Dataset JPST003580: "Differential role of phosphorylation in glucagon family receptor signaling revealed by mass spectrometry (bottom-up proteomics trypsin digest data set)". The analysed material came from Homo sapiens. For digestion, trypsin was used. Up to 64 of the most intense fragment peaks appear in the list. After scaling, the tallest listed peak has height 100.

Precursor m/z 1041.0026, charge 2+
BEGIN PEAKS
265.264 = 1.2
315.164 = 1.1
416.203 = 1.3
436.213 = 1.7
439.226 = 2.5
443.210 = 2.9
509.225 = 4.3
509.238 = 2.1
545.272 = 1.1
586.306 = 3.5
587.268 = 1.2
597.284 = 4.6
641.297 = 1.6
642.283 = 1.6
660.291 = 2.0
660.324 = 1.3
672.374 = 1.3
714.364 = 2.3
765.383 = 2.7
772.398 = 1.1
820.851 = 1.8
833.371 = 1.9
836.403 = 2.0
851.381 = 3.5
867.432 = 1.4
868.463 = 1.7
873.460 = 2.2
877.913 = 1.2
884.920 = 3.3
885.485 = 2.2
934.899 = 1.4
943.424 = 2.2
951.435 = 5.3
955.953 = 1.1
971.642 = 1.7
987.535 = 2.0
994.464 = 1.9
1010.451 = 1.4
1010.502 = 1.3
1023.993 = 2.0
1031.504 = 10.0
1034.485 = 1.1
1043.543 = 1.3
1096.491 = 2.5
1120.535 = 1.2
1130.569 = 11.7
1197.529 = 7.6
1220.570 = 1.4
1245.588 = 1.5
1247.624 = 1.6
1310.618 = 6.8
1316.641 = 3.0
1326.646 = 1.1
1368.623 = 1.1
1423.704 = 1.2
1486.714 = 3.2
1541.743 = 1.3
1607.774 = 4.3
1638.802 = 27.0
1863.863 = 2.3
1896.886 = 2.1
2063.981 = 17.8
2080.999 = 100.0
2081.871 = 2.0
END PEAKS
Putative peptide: ALEEPGPAADPTAFQGPWAR
Match confidence: almost certain, 99%
Elemental formula: C94H137N25O29
Monoisotopic mass: 2080.0014 Da
Error: -5.2 ppm
Matched intensity: 57%
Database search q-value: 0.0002
From protein: Dynein axonemal assembly factor 5 (DNAAF5, Q86Y56)
Residues: 56-75
Organism: Homo sapiens
Order taken from the database: A1-L2, P7-A8, P11-A13, G16-R20
Ion assignments:
2080.999  p
1638.802  y(16)
1130.569  y(10)
951.435  b(10)
597.284  b(6)
586.306  y(5)
1316.641  y(12)
443.210  b(4)
714.364  y(6)
1896.886  y(18)
836.403  b(9)
1245.588  y(11)
1220.570  b(13)
1541.743  y(15)
545.272  internal PTAFQ